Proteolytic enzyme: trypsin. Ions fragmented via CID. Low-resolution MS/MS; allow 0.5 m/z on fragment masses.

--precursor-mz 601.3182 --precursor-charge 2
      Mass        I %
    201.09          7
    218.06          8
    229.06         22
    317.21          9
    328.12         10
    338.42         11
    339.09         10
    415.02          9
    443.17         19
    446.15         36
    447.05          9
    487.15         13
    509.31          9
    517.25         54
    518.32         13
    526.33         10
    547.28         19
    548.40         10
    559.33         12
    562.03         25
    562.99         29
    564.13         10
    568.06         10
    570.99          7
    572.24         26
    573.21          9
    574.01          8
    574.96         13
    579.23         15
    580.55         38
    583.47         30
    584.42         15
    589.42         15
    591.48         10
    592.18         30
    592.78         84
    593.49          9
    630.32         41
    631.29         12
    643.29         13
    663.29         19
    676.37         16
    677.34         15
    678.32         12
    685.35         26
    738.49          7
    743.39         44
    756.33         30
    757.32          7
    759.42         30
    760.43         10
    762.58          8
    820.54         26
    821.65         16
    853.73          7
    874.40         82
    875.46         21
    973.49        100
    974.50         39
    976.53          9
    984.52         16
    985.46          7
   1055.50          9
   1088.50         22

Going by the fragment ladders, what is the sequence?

Precursor m/z = 601.3182, charge = 2+, neutral mass = 1200.622 Da.

Here is the y series, read from the C-terminus and starting from water plus a proton (19.018):
y2 218.06: +199.04 = possibly A + K/Q (order not shown)
y3 317.21: +99.15 = V
y4 446.15: +128.94 = E
y5 517.25: +71.10 = A
y6 630.32: +113.07 = L/I
y7 759.42: +129.10 = E
y8 874.40: +114.98 = D
y9 973.49: +99.09 = V
y10 1088.50: +115.01 = D
Difference between MH+ and the last y ion: 113.13 = L/I

b ions read from the N-terminal end; the starting point is a proton (1.007):
b2 229.06: +228.05 = possibly D + L/I, or E + V, or M + P, or N + N (order not shown)
b3 328.12: +99.06 = V
b4 443.17: +115.05 = D
b5 572.24: +129.07 = E
b6 685.35: +113.11 = L/I
b7 756.33: +70.98 = A
b9 984.52: +228.19 = possibly D + L/I, or E + V, or M + P, or N + N (order not shown)
b10 1055.50: +70.98 = A
Step from the last b ion to MH+ less water: 128.12 = K/Q

Peptide match IDVDELAEVAK; calc. mass 1200.624 Da. Telling L from I or K from Q takes more than these masses.

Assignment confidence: 0.99
Matched peaks: {"y2": 218.06, "b2": 229.06, "y3": 317.21, "b3": 328.12, "b4": 443.17, "y4": 446.15, "y4 M+1": 447.05, "y5": 517.25, "y5 M+1": 518.32, "b5": 572.24, "b5 M+1": 573.21, "prec-H2O 2+": 592.18, "y6": 630.32, "y6 M+1": 631.29, "b6": 685.35, "b7-H2O": 738.49, "b7": 756.33, "b7 M+1": 757.32, "y7": 759.42, "y7 M+1": 760.43, "y8": 874.40, "y8 M+1": 875.46, "y9": 973.49, "y9 M+1": 974.50, "b9": 984.52, "b9 M+1": 985.46, "b10": 1055.50, "y10": 1088.50}